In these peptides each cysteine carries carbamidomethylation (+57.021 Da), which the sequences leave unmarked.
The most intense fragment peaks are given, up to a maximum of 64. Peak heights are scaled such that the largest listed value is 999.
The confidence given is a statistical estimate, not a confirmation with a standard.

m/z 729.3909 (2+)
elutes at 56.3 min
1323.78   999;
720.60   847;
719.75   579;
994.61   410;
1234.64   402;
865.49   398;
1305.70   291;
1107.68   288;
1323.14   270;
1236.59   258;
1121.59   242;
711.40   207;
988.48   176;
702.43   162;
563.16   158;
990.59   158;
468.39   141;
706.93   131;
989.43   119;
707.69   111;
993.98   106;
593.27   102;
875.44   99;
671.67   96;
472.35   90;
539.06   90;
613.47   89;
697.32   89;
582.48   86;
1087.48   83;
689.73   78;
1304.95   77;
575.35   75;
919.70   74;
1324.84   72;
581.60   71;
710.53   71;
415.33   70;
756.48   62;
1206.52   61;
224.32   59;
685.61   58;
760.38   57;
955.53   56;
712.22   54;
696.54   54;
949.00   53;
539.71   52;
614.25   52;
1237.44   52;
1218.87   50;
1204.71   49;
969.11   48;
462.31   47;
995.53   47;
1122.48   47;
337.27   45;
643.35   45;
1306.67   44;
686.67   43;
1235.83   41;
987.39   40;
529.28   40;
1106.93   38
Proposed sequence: K(+6.02)SEIEYYAMLAK(+6.02), probability 99%
Elemental formula: C54[13C]12H104N14O20S; Calculated monoisotopic mass: 1456.7675 Da; Share of listed intensity explained: 57%; Bond coverage: 10 of 11; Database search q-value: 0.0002; Taxon: Mus musculus; Precursor neutral mass: 1456.767 Da; Stretches of unproven order: Y7-A8
Ion assignments:
mz,ion
224.32,y2
337.27,y3
468.39,y4
702.43,y6
865.49,y7
994.61,y8
1107.68,y9
1236.59,y10
1323.78,y11
593.27,b5
756.48,b6
990.59,b8
1121.59,b9
1234.64,b10
1305.70,b11
575.35,b5-H2O
720.60,parent-H2O^2+
995.53,y8 M+1
1122.48,b9 M+1
1235.83,b10 M+1
1237.44,y10 M+1
1324.84,y11 M+1

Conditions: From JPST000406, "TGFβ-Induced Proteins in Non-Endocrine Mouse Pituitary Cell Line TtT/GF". Sampled organism(s): Mus musculus. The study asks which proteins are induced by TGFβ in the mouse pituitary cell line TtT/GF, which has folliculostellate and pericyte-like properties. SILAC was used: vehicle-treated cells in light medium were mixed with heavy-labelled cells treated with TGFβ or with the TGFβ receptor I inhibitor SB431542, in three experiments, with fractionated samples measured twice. Experimental condition: strain: TtT/GF; material: cultured cells; silac mix: vehicle (light) and SB431542 TGFβ receptor I inhibitor (heavy); fraction: fraction 9. The protein sample was treated with trypsin for digestion. Instrument: LTQ Orbitrap. Low-resolution MS/MS; allow 0.5 m/z on fragment masses.